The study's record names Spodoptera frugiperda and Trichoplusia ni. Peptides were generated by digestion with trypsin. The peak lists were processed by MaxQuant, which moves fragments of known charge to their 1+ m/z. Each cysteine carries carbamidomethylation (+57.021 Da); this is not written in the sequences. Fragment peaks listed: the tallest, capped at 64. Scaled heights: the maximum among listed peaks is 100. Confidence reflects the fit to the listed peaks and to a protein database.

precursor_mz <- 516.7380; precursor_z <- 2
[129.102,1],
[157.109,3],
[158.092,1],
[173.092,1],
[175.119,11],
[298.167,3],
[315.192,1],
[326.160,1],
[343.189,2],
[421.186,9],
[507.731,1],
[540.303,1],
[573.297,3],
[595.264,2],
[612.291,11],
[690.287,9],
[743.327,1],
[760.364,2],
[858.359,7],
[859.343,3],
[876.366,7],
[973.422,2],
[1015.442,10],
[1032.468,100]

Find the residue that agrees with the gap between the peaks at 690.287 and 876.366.
The gap comes to 186.079. The residue that fits is tryptophan (W), residue mass 186.079.

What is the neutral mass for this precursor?
Taking the proton mass 1.00728 off the m/z and then multiplying by 2 gives 1031.461 Da.

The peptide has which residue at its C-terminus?
Arginine (R)

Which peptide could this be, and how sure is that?
RWPGDMDR
Certainty: almost certain

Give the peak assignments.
[(175.119, "y1"), (421.186, "y3"), (690.287, "y6"), (876.366, "y7"), (343.189, "b2"), (612.291, "b5"), (743.327, "b6"), (858.359, "b7"), (157.109, "y1-H2O"), (158.092, "y1-NH3"), (859.343, "y7-NH3"), (326.160, "b2-NH3"), (595.264, "b5-NH3"), (315.192, "a2"), (507.731, "prec-H2O^2"), (1032.468, "prec")]

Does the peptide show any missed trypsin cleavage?
1: after R1.

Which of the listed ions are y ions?
y1, y3, y6 and y7.

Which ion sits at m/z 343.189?
The peak at m/z 343.189 is the ion b2, which here means the first 2 residues (RW), charge 1+.